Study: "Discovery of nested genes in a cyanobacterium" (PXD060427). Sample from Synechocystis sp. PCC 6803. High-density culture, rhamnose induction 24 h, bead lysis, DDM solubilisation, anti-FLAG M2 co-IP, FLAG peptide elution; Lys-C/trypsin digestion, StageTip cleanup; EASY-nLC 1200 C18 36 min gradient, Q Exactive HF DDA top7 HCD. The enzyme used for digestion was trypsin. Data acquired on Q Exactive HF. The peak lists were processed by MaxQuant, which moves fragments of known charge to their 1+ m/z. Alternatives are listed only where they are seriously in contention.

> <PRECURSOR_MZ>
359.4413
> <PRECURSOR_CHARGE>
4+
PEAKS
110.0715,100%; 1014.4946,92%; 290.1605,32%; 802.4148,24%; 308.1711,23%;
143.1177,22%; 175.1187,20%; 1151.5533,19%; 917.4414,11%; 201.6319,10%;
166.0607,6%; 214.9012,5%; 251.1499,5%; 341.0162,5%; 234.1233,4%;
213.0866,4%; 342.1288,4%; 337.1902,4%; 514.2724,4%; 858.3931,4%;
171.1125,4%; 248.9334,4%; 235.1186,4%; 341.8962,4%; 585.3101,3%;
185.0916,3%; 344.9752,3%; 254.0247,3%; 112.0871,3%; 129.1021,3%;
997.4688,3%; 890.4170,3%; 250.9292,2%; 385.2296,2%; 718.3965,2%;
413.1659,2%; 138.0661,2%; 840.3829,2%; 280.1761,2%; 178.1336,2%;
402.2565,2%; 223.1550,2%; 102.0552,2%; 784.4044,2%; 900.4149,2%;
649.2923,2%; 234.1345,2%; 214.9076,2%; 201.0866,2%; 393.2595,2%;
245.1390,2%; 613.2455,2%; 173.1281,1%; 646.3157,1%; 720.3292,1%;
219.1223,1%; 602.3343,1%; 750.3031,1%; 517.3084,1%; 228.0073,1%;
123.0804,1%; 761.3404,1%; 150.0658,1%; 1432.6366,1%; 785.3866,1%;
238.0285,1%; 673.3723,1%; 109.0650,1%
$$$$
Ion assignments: 110.0715 H immonium, 1014.4946 y9+, 802.4148 y7+, 308.1711 internal-GIH, 143.1177 a2+, 175.1187 y1+, 1151.5533 y10+, 917.4414 y8+, 201.6319 y3++, 251.1499 internal-IH, 213.0866 internal-PD, 342.1288 internal-PDE, 337.1902 y6++, 514.2724 y4-NH3+, 171.1125 b2+, 235.1186 internal-HP, 585.3101 y5-NH3+, 185.0916 internal-PD-CO, 112.0871 R-NH3 immonium, 997.4688 y9-NH3+, 385.2296 y3-NH3+, 413.1659 internal-PDEA, 402.2565 y3+, 223.1550 internal-IH-CO, 102.0552 E immonium, 784.4044 y7-H2O+, 900.4149 y8-NH3+, 201.0866 internal-EA, 613.2455 internal-PDEAAE, 602.3343 y5+, 785.3866 y7-NH3+, 673.3723 y6+
Proposed peptides:
1) LGIHPDEAAEARR, 99%
Formula: C60H99N21O20 | Error: -1.0 ppm | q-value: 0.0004 | Protein: Polyribonucleotide nucleotidyltransferase (pnp, P72659) | Species: Synechocystis sp.